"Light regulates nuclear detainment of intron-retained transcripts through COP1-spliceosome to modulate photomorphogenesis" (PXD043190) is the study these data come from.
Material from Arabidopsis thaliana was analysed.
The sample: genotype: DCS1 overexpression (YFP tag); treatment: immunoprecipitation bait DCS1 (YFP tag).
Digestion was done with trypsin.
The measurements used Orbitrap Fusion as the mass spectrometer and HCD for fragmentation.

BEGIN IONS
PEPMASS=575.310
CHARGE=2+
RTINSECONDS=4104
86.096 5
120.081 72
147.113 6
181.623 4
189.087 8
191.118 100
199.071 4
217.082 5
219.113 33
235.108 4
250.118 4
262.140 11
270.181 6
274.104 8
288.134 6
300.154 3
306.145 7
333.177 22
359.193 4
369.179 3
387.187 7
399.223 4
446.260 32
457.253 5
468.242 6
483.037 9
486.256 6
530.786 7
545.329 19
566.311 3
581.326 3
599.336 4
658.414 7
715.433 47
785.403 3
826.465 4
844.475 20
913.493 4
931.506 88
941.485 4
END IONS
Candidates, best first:
#1 AFSEGLVLADK | 99%
Monoisotopic mass: 1148.6077 Da; Explained intensity: 92%; Bond coverage: 9 of 10; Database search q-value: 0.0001; Measured neutral mass: 1148.605 Da; Termini: one end was not made by the enzyme
Fragment annotation: y1 at 147.113 | y2 at 262.140 | y3 at 333.177 | y4 at 446.260 | y5 at 545.329 | y6 at 658.414 | y7 at 715.433 | y8 at 844.475 | y9 at 931.506 | b2 at 219.113 | b3 at 306.145 | y8-H2O at 826.465 | y9-H2O at 913.493 | y9-H2O²⁺ at 457.253 | y10-H2O²⁺ at 530.786 | b3-H2O at 288.134 | a2 at 191.118 | precursor-H2O²⁺ at 566.311 | internal SE-CO at 189.087 | internal SE-H2O at 199.071 | internal SE at 217.082 | internal FS at 235.108 | internal GLV at 270.181 | internal SEG at 274.104 | internal EGL at 300.154 | internal SEGL at 387.187 | internal EGLV at 399.223 | imm. L/I at 86.096 | imm. F at 120.081